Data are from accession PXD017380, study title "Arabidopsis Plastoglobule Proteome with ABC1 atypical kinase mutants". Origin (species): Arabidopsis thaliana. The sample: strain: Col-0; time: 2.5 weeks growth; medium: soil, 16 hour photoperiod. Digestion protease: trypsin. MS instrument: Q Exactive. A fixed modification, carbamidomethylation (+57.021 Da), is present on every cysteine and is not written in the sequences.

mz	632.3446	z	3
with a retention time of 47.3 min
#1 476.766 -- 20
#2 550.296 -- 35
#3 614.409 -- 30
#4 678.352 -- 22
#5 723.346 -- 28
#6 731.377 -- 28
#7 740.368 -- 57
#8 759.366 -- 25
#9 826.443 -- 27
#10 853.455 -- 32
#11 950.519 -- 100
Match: IPANYTALTPLW[Trp->Kynurenin]FLDR
Conf.: low, 40%
Ions assigned:
950.519  y7
740.368  y5
550.296  y4
853.455  y6
723.346  y5-NH3
731.377  b7
826.443  b8-H2O